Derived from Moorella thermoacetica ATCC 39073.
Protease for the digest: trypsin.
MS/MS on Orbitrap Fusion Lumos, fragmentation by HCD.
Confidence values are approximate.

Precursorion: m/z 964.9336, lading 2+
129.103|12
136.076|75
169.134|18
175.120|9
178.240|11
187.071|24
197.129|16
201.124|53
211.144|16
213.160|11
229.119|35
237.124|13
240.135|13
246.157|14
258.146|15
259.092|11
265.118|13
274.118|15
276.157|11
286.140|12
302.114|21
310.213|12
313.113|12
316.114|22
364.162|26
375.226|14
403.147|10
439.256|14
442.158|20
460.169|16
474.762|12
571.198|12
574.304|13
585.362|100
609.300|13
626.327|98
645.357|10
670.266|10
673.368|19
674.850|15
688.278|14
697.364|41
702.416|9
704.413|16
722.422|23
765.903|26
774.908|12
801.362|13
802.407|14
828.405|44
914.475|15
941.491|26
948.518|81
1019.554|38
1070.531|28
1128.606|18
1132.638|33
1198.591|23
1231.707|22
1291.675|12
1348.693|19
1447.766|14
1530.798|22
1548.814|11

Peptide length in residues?
It has 16 residues.

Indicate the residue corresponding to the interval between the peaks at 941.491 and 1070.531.
Gap 129.040: glutamate (E), residue mass 129.043.

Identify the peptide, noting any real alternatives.
DWENWQEIMAPGPEAR
Reliability: 99%
Lower-ranked matches: -

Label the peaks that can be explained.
{"175.120": "y1", "246.157": "y2", "274.118": "a2", "302.114": "b2", "609.300": "y6-NH3", "626.327": "y6", "697.364": "y7", "828.405": "y8", "941.491": "y9", "1070.531": "y10", "1198.591": "y11"}
Probably co-isolated: VEGSGEEIPVFTTRPDTLYGVTYLVLAPEHPLVEK (4+, m/z 964.76): b2 229.119, y2 276.157, b3 286.140, y3 375.226, y5 585.362, b7 688.278, y6 722.422, b8 801.362, y8 948.518, y9 1019.554, y10 1132.638, y11 1231.707